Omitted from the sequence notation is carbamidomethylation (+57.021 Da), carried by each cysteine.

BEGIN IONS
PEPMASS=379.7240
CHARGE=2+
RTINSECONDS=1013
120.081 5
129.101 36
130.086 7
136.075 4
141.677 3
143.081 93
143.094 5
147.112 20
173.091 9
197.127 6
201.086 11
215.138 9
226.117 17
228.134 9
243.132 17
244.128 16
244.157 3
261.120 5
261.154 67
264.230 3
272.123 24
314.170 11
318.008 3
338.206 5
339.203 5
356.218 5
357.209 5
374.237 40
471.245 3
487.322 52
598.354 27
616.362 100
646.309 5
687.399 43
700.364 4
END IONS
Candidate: AAELLNK
Confidence: almost certain, 99%
Mods: none; Chemical formula: C33H59N9O11; Calculated mass: 757.4334 Da; Precursor mass error: +0.1 ppm; Share of listed intensity explained: 89%; Backbone bonds with an ion: 6 of 6; Organism: Caenorhabditis elegans; Residues whose order the peaks leave open: none
Peak identities:
616.362  y5
143.081  b2
261.154  y2
487.322  y4
687.399  y6
374.237  y3
129.101  y1-H2O
598.354  y5-H2O
272.123  b3
147.112  y1
243.132  internal EL
244.128  a3
201.086  internal AE
314.170  internal AEL
228.134  internal LN
173.091  internal AE-CO
215.138  internal EL-CO
130.086  y1-NH3
338.206  internal ELL-H2O
357.209  y3-NH3
356.218  internal ELL

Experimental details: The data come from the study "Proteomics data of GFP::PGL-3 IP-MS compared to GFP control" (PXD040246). The sample derives from Caenorhabditis elegans. Sample conditions: material: embryos; treatment: heat stress (26 °C); extract: GFP-Trap immunoprecipitation. Protein digestion was performed with trypsin. Fragment spectra were generated by HCD and measured on Orbitrap Exploris 480.